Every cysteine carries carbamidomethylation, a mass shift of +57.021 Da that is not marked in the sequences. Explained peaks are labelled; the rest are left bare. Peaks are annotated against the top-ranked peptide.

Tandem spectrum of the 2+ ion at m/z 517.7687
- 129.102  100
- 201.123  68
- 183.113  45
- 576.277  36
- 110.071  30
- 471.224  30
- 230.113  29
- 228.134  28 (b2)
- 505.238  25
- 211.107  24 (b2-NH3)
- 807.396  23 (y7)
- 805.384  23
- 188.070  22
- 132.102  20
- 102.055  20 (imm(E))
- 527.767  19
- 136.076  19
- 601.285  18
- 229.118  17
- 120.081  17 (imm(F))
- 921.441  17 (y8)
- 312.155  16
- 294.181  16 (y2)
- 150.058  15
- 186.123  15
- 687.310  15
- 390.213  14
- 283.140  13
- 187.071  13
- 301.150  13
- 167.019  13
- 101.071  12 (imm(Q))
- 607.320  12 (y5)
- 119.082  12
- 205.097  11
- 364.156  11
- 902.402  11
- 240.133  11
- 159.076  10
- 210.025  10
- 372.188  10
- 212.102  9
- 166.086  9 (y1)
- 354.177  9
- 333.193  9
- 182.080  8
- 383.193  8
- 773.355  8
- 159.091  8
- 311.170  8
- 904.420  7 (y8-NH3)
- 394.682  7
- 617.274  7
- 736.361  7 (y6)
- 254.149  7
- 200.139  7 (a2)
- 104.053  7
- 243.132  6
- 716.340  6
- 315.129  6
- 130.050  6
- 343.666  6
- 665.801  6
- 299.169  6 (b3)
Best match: LNAENAQKF
Certainty: 99%
Close rivals: n/a
PTMs: none
Elemental formula: C45H71N13O15
Theoretical neutral mass: 1033.5193 Da
Source protein: Ran-specific GTPase-activating protein (RANBP1, P43487)
Precursor neutral mass: 1033.523 Da
Residues whose order the peaks leave open: N5-Q7

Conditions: Sample origin: Homo sapiens. Sample details: material: prefrontal cortex, sarkosyl-insoluble filament extract; clinical group: FTLD-TDP type C; extract: sarkosyl-insoluble, chymotrypsin digest; fraction: 1. The digest was prepared with chymotrypsin. Fragmentation by HCD; spectra measured on Q Exactive Plus.